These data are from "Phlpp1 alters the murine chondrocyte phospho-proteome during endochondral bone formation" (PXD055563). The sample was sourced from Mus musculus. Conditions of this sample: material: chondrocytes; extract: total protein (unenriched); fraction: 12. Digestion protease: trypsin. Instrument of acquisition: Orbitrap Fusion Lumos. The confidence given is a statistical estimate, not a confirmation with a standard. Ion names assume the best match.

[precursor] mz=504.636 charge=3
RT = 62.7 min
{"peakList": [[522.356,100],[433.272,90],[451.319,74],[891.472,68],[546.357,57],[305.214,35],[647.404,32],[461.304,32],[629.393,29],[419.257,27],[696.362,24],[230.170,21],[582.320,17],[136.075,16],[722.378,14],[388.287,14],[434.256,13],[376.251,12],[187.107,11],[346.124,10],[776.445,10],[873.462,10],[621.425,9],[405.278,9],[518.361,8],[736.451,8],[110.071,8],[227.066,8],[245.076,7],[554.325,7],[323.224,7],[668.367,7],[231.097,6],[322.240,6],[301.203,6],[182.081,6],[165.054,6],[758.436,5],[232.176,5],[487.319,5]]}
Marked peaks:
m/z 227.07: internal ED-H2O
m/z 231.10: internal TE
m/z 245.08: internal ED
m/z 305.21: tag ion
m/z 346.12: internal TED
m/z 405.28: a1
m/z 433.27: b1
m/z 451.32: y1
m/z 518.36: a2
m/z 522.36: y2
m/z 546.36: b2
m/z 621.43: y3
m/z 629.39: b3-H2O
m/z 647.40: b3
m/z 736.45: y4
m/z 758.44: b4-H2O
m/z 776.45: b4
m/z 873.46: b5-H2O
m/z 891.47: b5
Possible peptides:
1) (tmtpro)-QLTEDVAK(tmtpro) (0.99)
Mods: a TMTpro tag on the N-terminus and a TMTpro tag on K8 | Formula: C54[13C]14H116N12[15N]4O21 | Explained intensity: 69% | Bond coverage: 7 of 7 | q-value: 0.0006 | Protein match: Deubiquitinase OTUD6B (Otud6b, Q8K2H2) | Protein positions: 47-54 | Measured neutral mass: 1510.886 Da